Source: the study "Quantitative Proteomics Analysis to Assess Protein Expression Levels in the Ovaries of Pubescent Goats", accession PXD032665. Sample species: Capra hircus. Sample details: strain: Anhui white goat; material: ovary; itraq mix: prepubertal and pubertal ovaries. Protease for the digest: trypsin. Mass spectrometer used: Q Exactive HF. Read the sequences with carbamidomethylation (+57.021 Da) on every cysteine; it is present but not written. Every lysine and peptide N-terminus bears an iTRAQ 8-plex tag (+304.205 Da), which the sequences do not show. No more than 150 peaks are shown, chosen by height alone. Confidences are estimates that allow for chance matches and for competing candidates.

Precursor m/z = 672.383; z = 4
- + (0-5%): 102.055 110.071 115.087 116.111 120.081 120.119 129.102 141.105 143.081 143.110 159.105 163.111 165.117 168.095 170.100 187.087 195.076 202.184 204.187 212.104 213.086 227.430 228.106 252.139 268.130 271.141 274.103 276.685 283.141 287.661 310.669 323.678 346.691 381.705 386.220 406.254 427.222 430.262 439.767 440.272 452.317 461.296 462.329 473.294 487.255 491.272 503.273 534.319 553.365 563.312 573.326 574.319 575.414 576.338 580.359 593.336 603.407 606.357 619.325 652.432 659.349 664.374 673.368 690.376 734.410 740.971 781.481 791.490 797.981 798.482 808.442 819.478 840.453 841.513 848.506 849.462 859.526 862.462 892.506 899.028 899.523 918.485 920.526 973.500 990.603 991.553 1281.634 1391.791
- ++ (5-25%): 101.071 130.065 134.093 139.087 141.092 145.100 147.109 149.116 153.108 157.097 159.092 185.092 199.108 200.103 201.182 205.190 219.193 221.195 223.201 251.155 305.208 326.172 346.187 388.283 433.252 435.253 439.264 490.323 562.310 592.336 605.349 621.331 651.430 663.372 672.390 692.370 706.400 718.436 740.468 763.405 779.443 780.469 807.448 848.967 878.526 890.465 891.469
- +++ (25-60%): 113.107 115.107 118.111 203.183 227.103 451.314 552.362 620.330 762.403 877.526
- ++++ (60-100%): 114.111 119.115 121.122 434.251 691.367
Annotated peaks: 121.122 is reporter ion; 119.115 is reporter ion; 114.111 is reporter ion; 434.251 is b1; 691.367 is b3; 118.111 is reporter ion; 113.107 is reporter ion; 620.330 is b2; 877.526 is y5; 115.107 is reporter ion; 762.403 is b4; 451.314 is y1; 552.362 is y2; 227.103 is internal PE; 305.208 is cleaved tag; 692.370 is b3 iso1; 101.071 is Imm-Q; 651.430 is y3; 159.092 is Imm-W; 199.108 is internal PE-CO; 890.465 is b5; 878.526 is y5 iso1; 763.405 is b4 iso1; 592.336 is a2; 621.331 is b2 iso1; 740.468 is y8^2; 439.264 is y5^2; 780.469 is y4; 490.323 is internal GK; 200.103 is internal AQ; 663.372 is a3; 435.253 is b1 iso1; 605.349 is internal DGK; 706.400 is internal TDGK; 891.469 is b5 iso1; 718.436 is internal DGKL; 406.254 is a1; 143.081 is internal AA; 553.365 is y2 iso1; 120.119 is reporter ion; 734.410 is a4; 603.407 is internal GKL; 990.603 is y6; 848.506 is y10^2; 797.981 is y9^2; 740.971 is y8^2 iso1; 439.767 is y5^2 iso1; 652.432 is y3 iso1; 973.500 is b6-H2O; 593.336 is a2 iso1; 899.028 is y11^2; 228.106 is internal PE iso1; 115.087 is internal AA-CO; 430.262 is y5-H2O^2; 798.482 is y9^2 iso1; 102.055 is Imm-E; 452.317 is y1 iso1; 862.462 is a5; 606.357 is internal DGK iso1; 664.374 is a3 iso1; 276.685 is y2^2; 899.523 is y11^2 iso1; 116.111 is reporter ion; 440.272 is y5^2 iso2; 462.329 is internal GK-CO; 274.103 is internal TDG
Candidates, best first:
#1 EWAAQTTDGKLPEVTK - firm
Modified residues: only the fixed ones
Monoisotopic mass: 2685.5106 Da
Matched intensity: 68%
Backbone bonds with an ion: 14 of 15
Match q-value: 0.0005
Measured neutral mass: 2685.503 Da
Cleavage: one end was not made by the enzyme
Order taken from the database: G9-K10